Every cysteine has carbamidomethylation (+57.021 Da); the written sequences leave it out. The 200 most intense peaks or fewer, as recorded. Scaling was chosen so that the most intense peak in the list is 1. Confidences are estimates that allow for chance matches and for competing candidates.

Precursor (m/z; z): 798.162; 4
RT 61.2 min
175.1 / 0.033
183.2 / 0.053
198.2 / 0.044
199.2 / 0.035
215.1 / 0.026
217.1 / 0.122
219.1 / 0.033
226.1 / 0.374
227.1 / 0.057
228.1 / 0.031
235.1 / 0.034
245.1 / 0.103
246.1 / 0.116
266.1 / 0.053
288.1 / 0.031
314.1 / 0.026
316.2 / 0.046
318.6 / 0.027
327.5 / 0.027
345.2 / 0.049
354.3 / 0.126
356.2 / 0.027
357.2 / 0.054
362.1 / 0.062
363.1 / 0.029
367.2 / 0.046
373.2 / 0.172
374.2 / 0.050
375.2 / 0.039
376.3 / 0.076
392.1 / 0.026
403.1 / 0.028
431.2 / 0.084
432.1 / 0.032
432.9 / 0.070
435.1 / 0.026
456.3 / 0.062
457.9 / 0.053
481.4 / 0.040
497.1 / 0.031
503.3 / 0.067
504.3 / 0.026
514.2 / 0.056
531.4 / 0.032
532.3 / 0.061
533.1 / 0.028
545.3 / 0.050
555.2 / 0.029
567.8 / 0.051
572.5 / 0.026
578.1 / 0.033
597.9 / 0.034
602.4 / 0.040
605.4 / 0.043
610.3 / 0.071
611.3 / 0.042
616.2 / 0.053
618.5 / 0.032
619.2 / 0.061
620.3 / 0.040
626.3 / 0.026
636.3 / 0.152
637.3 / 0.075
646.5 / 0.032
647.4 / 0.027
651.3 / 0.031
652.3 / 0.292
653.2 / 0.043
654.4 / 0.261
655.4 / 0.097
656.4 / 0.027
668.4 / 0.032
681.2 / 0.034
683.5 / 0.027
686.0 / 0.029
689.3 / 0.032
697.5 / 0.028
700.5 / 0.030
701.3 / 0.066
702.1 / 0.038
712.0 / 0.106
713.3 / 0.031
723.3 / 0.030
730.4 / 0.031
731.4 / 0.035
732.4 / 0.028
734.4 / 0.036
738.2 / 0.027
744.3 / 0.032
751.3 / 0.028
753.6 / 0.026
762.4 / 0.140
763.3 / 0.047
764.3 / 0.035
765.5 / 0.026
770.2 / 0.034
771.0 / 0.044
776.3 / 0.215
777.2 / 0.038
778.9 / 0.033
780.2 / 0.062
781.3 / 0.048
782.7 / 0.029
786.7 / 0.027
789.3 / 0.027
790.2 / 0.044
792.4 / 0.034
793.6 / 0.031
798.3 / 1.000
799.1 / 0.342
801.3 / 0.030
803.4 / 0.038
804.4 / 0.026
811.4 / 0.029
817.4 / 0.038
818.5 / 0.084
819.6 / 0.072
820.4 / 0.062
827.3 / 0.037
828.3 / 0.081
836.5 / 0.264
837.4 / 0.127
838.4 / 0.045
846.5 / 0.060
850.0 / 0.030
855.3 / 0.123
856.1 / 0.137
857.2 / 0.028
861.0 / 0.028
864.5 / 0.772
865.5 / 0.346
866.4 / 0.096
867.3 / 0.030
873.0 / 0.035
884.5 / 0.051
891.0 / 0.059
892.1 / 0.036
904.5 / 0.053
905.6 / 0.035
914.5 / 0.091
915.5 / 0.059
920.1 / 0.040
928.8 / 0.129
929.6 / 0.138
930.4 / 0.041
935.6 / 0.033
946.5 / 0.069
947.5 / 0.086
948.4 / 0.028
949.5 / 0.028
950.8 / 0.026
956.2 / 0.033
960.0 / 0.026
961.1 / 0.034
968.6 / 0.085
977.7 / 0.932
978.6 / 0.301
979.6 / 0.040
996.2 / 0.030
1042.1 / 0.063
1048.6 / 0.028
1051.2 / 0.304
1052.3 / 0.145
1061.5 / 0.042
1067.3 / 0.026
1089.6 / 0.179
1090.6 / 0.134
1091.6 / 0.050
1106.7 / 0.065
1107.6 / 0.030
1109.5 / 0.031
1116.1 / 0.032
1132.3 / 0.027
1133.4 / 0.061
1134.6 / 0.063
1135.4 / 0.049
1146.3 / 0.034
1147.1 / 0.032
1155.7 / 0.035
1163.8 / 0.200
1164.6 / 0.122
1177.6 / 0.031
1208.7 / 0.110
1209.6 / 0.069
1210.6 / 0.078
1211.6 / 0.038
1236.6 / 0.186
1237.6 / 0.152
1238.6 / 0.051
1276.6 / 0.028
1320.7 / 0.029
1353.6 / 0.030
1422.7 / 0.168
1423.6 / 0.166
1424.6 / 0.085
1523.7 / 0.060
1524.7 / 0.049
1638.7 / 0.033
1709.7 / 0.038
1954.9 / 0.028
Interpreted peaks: 246.1 y_2, 531.4 y_5, 602.4 y_6, 731.4 y_7, 818.5 y_8, 946.5 y_9, 1109.5 y_10, 1210.6 y_11, 1422.7 y_13, 712.0 y_13(2+), 1523.7 y_14, 762.4 y_14(2+), 1638.7 y_15, 855.3 y_16(2+), 928.8 y_17(2+), 977.7 y_18(2+), 652.3 y_18(3+), 1051.2 y_19(2+), 1163.8 y_21(2+), 654.4 b_6, 751.3 b_7, 376.3 b_7(2+), 864.5 b_8, 1089.6 b_10, 1236.6 b_11, 968.6 y_18-H2O(2+), 636.3 b_6-H2O, 734.4 b_7-NH3, 836.5 a_8, 1208.7 a_11, 776.3 b_14(2+) or y_21(3+), 655.4 b_6 isotope, 865.5 b_8 isotope, 1090.6 b_10 isotope, 1211.6 y_11 isotope, 1237.6 b_11 isotope, 1423.6 y_13 isotope, 1524.7 y_14 isotope
Possible identities:
- VRAEPTPLPQFPFADTPDTYKSEAGVEVK (0.99)
Explained intensity: 40%; Protein match: Titin (TTN, Q8WZ42); Protein positions: 871-899; Taxon: Homo sapiens; Precursor neutral mass: 3188.619 Da; Order not shown by the fragments: V1-T6, P9-Q10, P17-D18, G25-E27, V28-K29

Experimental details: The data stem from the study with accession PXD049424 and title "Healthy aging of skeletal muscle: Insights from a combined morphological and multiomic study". The sample analysed here came from Homo sapiens. Sample conditions: material: skeletal muscle biopsy; clinical group: healthy (no neuromuscular disorder); extract: whole tissue protein lysate, tryptic digest. Enzymatic digestion was performed using trypsin. Setup: Orbitrap Fusion Lumos, HCD. Expect fragment mass errors of up to 0.5 m/z.